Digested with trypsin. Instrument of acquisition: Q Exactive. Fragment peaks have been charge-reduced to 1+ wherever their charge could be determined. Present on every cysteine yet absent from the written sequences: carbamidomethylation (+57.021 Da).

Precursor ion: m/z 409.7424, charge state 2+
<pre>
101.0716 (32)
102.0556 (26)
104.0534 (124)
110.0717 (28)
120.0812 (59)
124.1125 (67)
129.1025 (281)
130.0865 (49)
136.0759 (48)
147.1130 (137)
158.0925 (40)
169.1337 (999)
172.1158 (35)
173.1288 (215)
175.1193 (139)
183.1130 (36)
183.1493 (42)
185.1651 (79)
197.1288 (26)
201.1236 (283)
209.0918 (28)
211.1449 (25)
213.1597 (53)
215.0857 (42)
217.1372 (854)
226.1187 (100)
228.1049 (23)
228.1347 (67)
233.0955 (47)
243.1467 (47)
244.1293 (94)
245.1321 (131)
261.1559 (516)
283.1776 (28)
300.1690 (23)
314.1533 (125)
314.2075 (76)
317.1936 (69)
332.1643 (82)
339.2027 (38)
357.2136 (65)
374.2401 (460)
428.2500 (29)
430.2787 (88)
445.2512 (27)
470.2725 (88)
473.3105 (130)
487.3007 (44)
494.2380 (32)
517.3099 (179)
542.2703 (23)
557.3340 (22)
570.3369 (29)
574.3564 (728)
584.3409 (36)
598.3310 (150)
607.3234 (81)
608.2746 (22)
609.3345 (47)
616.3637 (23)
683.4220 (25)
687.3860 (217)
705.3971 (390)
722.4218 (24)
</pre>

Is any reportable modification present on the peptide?
None to report.

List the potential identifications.
IMTVLNK [99%]

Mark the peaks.
104.0534 immonium M | 129.1025 y1-H2O | 130.0865 y1-NH3 | 147.1130 y1 | 173.1288 internal-TV-CO | 183.1130 internal-TV-H2O | 185.1651 internal-VL-CO | 201.1236 internal-TV | 213.1597 internal-VL | 215.0857 internal-MT-H2O | 217.1372 a2 | 228.1347 internal-LN | 233.0955 internal-MT | 243.1467 y2-H2O | 244.1293 y2-NH3 | 245.1321 b2 | 261.1559 y2 | 314.1533 internal-MTV-H2O | 314.2075 internal-TVL | 332.1643 internal-MTV | 357.2136 y3-NH3 | 374.2401 y3 | 428.2500 internal-TVLN | 445.2512 b4 | 473.3105 y4 | 557.3340 y5-NH3 | 574.3564 y5 | 687.3860 y6-H2O | 705.3971 y6